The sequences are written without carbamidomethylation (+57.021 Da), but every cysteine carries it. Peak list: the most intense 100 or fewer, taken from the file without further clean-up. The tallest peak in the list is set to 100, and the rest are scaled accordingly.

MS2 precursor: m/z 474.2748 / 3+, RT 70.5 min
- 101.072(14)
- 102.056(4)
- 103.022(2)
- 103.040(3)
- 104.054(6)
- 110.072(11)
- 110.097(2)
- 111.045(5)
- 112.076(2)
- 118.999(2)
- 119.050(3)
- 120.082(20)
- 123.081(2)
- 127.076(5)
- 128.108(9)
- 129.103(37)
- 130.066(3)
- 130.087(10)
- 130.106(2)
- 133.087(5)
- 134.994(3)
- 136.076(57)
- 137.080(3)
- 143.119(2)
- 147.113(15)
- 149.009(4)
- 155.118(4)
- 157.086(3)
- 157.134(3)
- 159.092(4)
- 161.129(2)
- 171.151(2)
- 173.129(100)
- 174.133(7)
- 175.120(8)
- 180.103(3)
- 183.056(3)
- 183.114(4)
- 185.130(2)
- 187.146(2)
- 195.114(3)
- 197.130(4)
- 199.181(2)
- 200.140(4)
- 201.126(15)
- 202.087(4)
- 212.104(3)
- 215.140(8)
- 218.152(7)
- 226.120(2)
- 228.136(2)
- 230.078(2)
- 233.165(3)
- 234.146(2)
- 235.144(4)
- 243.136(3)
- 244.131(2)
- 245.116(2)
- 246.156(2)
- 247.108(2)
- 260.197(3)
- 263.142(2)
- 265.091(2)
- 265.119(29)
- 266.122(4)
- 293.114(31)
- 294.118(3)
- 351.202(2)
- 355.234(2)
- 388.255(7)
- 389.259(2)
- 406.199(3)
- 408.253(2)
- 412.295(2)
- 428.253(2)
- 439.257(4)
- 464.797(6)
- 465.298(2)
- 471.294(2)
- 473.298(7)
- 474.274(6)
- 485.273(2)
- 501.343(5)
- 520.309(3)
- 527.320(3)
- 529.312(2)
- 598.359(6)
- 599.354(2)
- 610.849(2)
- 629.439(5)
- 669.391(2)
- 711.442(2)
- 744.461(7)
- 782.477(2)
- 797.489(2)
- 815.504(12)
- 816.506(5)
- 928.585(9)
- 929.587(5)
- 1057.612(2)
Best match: TVYELADKLGLAK, 99%
Modifications: none
Backbone bonds with an ion: 10 of 12
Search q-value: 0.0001
Organism: Kuenenia stuttgartiensis
Order not shown by the fragments: T1-V2, G10-L11
Labelled peaks:
102.056	Imm-E
129.103	y1-H2O
130.087	y1-NH3
130.106	y1-H2O isotope
136.076	Imm-Y
137.080	Imm-Y isotope
147.113	y1
157.134	int. LA-CO
173.129	a2
174.133	a2 isotope
183.114	b2-H2O
185.130	int. LA
200.140	y2-H2O
201.126	b2
215.140	int. EL-CO
218.152	y2
235.144	int. VY-CO
243.136	int. EL
244.131	int. DK
263.142	int. VY
265.119	int. YE-CO
266.122	int. YE-CO isotope
293.114	int. YE
294.118	int. YE isotope
355.234	int. LGLA
388.255	y4
389.259	y4 isotope
406.199	int. YEL
408.253	y8^2
412.295	int. KLGL
428.253	int. LADK
464.797	y9^2
465.298	y9^2 isotope
474.274	parent^3
501.343	y5
520.309	y10-H2O^2
529.312	y10^2
610.849	y11^2
629.439	y6
744.461	y7
797.489	y8-H2O
815.504	y8
816.506	y8 isotope
928.585	y9
929.587	y9 isotope
1057.612	y10

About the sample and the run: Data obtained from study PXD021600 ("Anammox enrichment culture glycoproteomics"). Organisms in this study: Candidatus Kuenenia stuttgartensis and Candidatus Brocadia sapporoensis. Recorded for this sample: material: enrichment culture biomass. The sample was digested using trypsin. Instrument: Q Exactive; fragmentation: HCD.